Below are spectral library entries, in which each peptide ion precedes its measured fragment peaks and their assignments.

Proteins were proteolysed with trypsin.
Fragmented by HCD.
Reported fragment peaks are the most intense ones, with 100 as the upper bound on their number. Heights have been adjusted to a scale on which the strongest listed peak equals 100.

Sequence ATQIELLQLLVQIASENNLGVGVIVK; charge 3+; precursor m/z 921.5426
120.081, int 33 / 129.066, int 14 / 129.102, int 37 y1-H2O / 130.087, int 27 y1-NH3 / 131.118, int 11
136.076, int 17 / 147.113, int 59 y1 / 155.082, int 28 b2-H2O / 157.134, int 9 / 159.093, int 9
173.092, int 12 b2 / 175.119, int 27 / 185.165, int 12 / 199.181, int 9 internal-LL-CO / 201.124, int 11
212.104, int 8 internal-TQ-H2O / 214.154, int 28 internal-QI-CO / 215.139, int 15 internal-IE-CO / 217.082, int 11 internal-SE / 227.175, int 18 internal-LL
228.135, int 48 internal-VQ / 229.119, int 12 / 230.114, int 12 internal-TQ / 240.100, int 13 / 242.150, int 41 internal-QI
243.135, int 19 internal-IE / 246.182, int 39 y2 / 258.108, int 12 / 283.140, int 41 b3-H2O / 301.151, int 49 b3
313.188, int 17 internal-QIA / 341.220, int 19 internal-LVQ / 355.235, int 37 internal-LLQ / 356.223, int 10 / 359.265, int 47 y3
371.192, int 12 internal-QIE / 386.169, int 10 / 386.241, int 11 a4 / 414.237, int 24 b4 / 454.304, int 9 internal-QLLV
458.337, int 13 y4 / 466.266, int 10 / 468.323, int 10 internal-LLQL / 472.237, int 10 internal-TQIE / 484.282, int 13
496.795, int 10 / 505.799, int 14 / 515.356, int 54 y5 / 543.278, int 30 b5 / 558.258, int 11
562.338, int 8 y11-H2O²⁺ / 597.365, int 10 / 611.878, int 9 / 614.426, int 18 y6 / 634.315, int 9
638.348, int 17 b6-H2O / 656.361, int 41 b6 / 671.449, int 71 y7 / 695.451, int 13 / 696.443, int 9
710.445, int 16 / 725.431, int 11 / 751.440, int 18 b7-H2O / 769.446, int 37 b7 / 784.535, int 27 y8
804.275, int 21 / 809.516, int 12 / 841.709, int 22 / 855.469, int 9 / 879.498, int 8 b8-H2O
897.508, int 53 b8 / 898.536, int 34 / 951.569, int 9 / 970.500, int 9 / 986.524, int 13
992.574, int 17 b9-H2O / 993.596, int 14 / 1010.591, int 68 b9 / 1012.616, int 64 y10 / 1037.536, int 9
1038.520, int 10 / 1083.580, int 10 / 1123.671, int 38 b10 / 1124.656, int 30 / 1141.660, int 26 y11
1210.700, int 11 y12-H2O / 1211.666, int 11 y12-NH3 / 1222.739, int 19 b11 / 1228.686, int 83 y12 / 1230.662, int 17
1281.709, int 12 y13-H2O / 1282.709, int 24 y13-NH3 / 1284.691, int 9 / 1299.731, int 100 y13 / 1412.807, int 38 y14
1523.858, int 12 y15-NH3 / 1540.881, int 24 y15 / 1622.936, int 9 y16-NH3 / 1639.932, int 10 y16 / 1640.948, int 12 y16 M+1
Assignment confidence: near certain, 99%

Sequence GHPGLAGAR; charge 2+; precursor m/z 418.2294
120.080, int 2 / 122.071, int 8 / 126.091, int 2 / 127.087, int 3 internal-PG-CO / 129.102, int 12
130.086, int 3 / 136.076, int 1 / 141.102, int 3 / 145.060, int 1 / 147.113, int 2
150.066, int 7 / 155.081, int 7 internal-PG / 155.118, int 3 / 156.077, int 10 / 158.092, int 4 y1-NH3
166.061, int 3 / 167.093, int 33 a2 / 169.098, int 3 / 173.129, int 6 / 175.119, int 27 y1
178.041, int 1 / 178.061, int 31 / 184.072, int 2 / 185.093, int 2 / 195.069, int 1
195.088, int 75 b2 / 201.124, int 2 / 202.082, int 4 / 213.099, int 6 / 224.103, int 1
226.120, int 2 / 238.155, int 2 / 242.114, int 3 / 261.661, int 2 / 268.167, int 2 internal-PGL
269.161, int 5 / 285.154, int 1 / 295.142, int 2 / 297.157, int 2 / 303.178, int 2 y3
313.824, int 3 / 321.189, int 9 y7²⁺ / 335.184, int 1 / 339.202, int 2 internal-PGLA / 350.158, int 3
357.188, int 1 y4-NH3 / 357.676, int 1 / 363.180, int 2 / 368.221, int 2 / 374.216, int 2 y4
380.716, int 1 / 383.210, int 1 / 386.188, int 3 / 388.863, int 2 / 389.202, int 1
401.228, int 1 / 403.217, int 1 / 407.886, int 1 / 411.887, int 1 / 416.261, int 1
421.705, int 5 / 449.227, int 2 / 470.231, int 11 / 478.220, int 1 / 487.300, int 2 y5
490.758, int 2 / 491.242, int 2 / 503.283, int 2 / 520.247, int 2 / 522.314, int 7
529.231, int 1 / 539.274, int 6 / 544.320, int 9 y6 / 548.277, int 3 / 560.267, int 1
572.281, int 2 / 577.285, int 2 / 581.340, int 2 / 582.320, int 1 / 590.308, int 2 b7
593.348, int 2 / 603.803, int 10 / 605.324, int 1 / 606.334, int 2 / 607.333, int 3
623.364, int 1 / 624.350, int 5 y7-NH3 / 633.326, int 1 / 636.275, int 2 / 641.266, int 1
641.373, int 100 y7 / 642.240, int 1 / 659.316, int 3 / 680.388, int 3 / 723.305, int 3
727.365, int 1 / 737.405, int 11 / 771.368, int 2 / 784.390, int 2 / 842.405, int 2
Assignment confidence: near certain, 99%

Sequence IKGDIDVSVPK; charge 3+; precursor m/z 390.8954
120.081, int 6 / 129.102, int 41 y1-H2O / 130.086, int 4 y1-NH3 / 141.102, int 1 b3-H2O²⁺ / 147.113, int 13 y1
149.023, int 1 / 159.113, int 7 internal-VS-CO / 169.097, int 2 internal-VS-H2O / 169.134, int 1 internal-VP-CO / 171.113, int 2
187.108, int 12 internal-VS / 197.129, int 2 internal-VP / 199.108, int 2 b4-NH3²⁺ / 201.124, int 1 internal-DI-CO / 207.621, int 6 b4²⁺
209.129, int 2 / 215.103, int 2 internal-DV / 225.160, int 1 b2-NH3 / 226.155, int 14 y2-H2O / 229.119, int 2 internal-DI
241.654, int 1 / 242.186, int 6 b2 / 244.166, int 100 y2 / 250.166, int 7 / 265.170, int 1 y5²⁺
268.167, int 1 / 272.124, int 1 / 283.141, int 2 / 284.124, int 2 internal-DVS-H2O / 286.141, int 2 internal-GDI
301.151, int 5 internal-KGD / 302.137, int 1 internal-DVS / 307.680, int 1 / 321.677, int 5 b6²⁺ / 329.148, int 2
343.235, int 8 y3 / 348.209, int 2 / 369.215, int 1 / 373.216, int 2 / 386.239, int 3 a4
396.223, int 2 b4-H2O / 401.166, int 3 internal-GDID / 414.235, int 18 b4 / 416.177, int 1 / 430.191, int 1
430.266, int 27 y4 / 440.252, int 1 / 442.231, int 4 / 499.325, int 2 a5 / 501.266, int 1
511.252, int 2 / 527.319, int 4 b5 / 529.261, int 12 / 529.338, int 7 y5 / 530.255, int 4
550.300, int 2 / 557.256, int 3 / 583.357, int 5 / 614.353, int 2 a6 / 624.338, int 1 b6-H2O
628.331, int 2 / 642.346, int 25 b6
Assignment confidence: near certain, 99%

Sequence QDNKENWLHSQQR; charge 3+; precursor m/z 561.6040
129.102, int 70 / 130.066, int 13 / 130.086, int 42 / 136.076, int 25 / 143.082, int 59
147.113, int 82 / 157.097, int 6 / 159.092, int 26 W immonium / 161.092, int 92 / 171.076, int 40
175.106, int 11 / 175.119, int 12 y1 / 185.092, int 16 / 189.087, int 75 / 198.087, int 7
203.103, int 14 / 226.118, int 17 / 244.092, int 7 b2 / 251.149, int 7 / 254.114, int 14
260.196, int 7 / 272.124, int 42 / 292.164, int 9 / 296.134, int 9 / 304.161, int 9
308.172, int 11 / 310.176, int 68 / 319.161, int 7 y5-H2O²⁺ / 328.168, int 36 y5²⁺ / 365.715, int 6
373.172, int 13 / 384.707, int 6 y6²⁺ / 397.180, int 9 / 409.219, int 13 / 416.239, int 19
421.253, int 8 / 423.262, int 21 / 424.259, int 7 / 431.235, int 7 y3 / 435.202, int 9
444.201, int 7 / 448.755, int 10 / 457.759, int 31 / 466.764, int 51 / 469.219, int 7
480.575, int 8 y11³⁺ / 491.743, int 12 / 499.274, int 7 / 499.777, int 10 / 508.277, int 7
510.269, int 18 / 517.287, int 18 / 518.270, int 74 y4 / 522.306, int 17 / 523.298, int 7
529.784, int 6 / 530.244, int 6 / 534.285, int 7 / 534.777, int 12 y8²⁺ / 536.346, int 17
542.794, int 21 / 543.295, int 32 / 544.269, int 11 / 549.595, int 7 / 549.927, int 17
550.259, int 34 / 551.801, int 12 / 552.300, int 19 / 552.777, int 8 / 555.602, int 55 prec-H2O³⁺
555.932, int 94 prec-NH3³⁺ / 574.759, int 6 b9-NH3²⁺ / 585.255, int 13 / 590.283, int 8 y9-H2O²⁺ / 599.293, int 14 y9²⁺
623.351, int 24 / 637.315, int 7 y5-H2O / 638.299, int 8 y5-NH3 / 655.327, int 100 y5 / 662.320, int 7
663.335, int 12 y10²⁺ / 670.360, int 10 / 673.408, int 17 / 685.364, int 6 / 698.346, int 34
712.285, int 10 b6-NH3 / 720.349, int 6 y11²⁺ / 730.427, int 60 / 768.412, int 24 y6 / 769.391, int 8
775.401, int 8 / 778.375, int 7 / 786.410, int 12 / 811.431, int 28 / 813.449, int 7
831.472, int 67 / 898.362, int 8 b7-NH3 / 914.507, int 7 / 932.520, int 89 / 974.501, int 12
Assignment confidence: near certain, 99%